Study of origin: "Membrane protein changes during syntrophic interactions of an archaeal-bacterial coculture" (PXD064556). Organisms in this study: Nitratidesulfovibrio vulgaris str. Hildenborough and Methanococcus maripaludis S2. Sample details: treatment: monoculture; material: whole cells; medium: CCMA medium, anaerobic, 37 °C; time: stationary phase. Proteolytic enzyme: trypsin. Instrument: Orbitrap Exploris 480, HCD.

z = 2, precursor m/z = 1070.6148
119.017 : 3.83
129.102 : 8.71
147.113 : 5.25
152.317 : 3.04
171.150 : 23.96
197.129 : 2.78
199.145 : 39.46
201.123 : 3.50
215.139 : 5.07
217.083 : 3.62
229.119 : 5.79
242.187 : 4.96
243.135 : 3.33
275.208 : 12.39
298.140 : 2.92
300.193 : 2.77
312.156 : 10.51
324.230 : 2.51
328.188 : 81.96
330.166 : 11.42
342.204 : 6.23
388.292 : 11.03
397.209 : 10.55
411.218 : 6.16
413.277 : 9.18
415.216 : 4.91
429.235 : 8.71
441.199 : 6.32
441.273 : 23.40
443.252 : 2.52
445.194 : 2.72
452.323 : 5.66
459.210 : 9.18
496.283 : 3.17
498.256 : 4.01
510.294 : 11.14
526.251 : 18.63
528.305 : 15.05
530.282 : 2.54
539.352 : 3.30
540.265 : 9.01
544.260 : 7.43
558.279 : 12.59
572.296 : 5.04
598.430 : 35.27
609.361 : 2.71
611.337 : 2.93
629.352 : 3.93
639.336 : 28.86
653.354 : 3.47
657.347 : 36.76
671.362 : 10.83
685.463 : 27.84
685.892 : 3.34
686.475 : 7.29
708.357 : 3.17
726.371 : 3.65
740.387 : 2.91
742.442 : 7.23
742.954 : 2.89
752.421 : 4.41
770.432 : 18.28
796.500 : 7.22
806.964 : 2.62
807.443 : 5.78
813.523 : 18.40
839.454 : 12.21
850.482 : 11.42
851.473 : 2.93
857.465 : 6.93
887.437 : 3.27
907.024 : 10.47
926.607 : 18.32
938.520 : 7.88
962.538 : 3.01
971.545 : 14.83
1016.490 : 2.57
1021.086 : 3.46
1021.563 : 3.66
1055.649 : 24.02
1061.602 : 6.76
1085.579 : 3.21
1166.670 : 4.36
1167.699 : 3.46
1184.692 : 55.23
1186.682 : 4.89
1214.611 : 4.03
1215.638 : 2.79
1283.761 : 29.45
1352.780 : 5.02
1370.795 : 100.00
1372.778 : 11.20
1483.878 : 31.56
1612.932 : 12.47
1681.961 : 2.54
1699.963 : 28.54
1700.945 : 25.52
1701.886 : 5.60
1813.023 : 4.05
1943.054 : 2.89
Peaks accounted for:
147.113	y1 +K
275.208	y2 +K
388.292	y3 +L
598.430	y5 +PI
685.463	y6 +S
813.523	y7 +Q
926.607	y8 +I
1055.649	y9 +E
1184.692	y10 +E
1283.761	y11 +V
1370.795	y12 +S
1483.878	y13 +I
742.442	y13++
1612.932	y14 +E
806.964	y14++
1699.963	y15 +S
850.482	y15++
1813.023	y16 +I
907.024	y16++
971.545	y17++ +E
1021.086	y18++ +V
199.145	b2 +VV
328.188	b3 +E
441.273	b4 +I
528.305	b5 +S
657.347	b6 +E
770.432	b7 +I
857.465	b8 +S
1085.579	b10 +VE
1214.611	b11 +E
129.102	y1-H2O
796.500	y7-NH3
1352.780	y12-H2O
962.538	y17-H2O++
510.294	b5-H2O
639.336	b6-H2O
752.421	b7-H2O
839.454	b8-H2O
938.520	b9-H2O
171.150	a2
300.193	a3
413.277	a4
629.352	a6
1061.602	precursor-H2O++
201.123	internal-IS
215.139	internal-EI-CO
217.083	internal-SE
229.119	internal-VE
242.187	internal-LK
243.135	internal-EI
312.156	internal-EIS-H2O
324.230	internal-PIL
330.166	internal-EIS
342.204	internal-VEI
429.235	internal-VEIS
443.252	internal-ISEI
445.194	internal-SVEE
452.323	internal-PILK
459.210	internal-EISE
Suggested sequence: VVEISEISVEEIQSPILKK, high
Elemental formula: C96H166N22O32 | Calculated mass: 2139.2039 Da | Cleavages seen: 17 of 18 | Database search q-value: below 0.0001 | Species: Methanococcus maripaludis | Measured neutral mass: 2139.215 Da | Residues the ladder does not order: P15-I16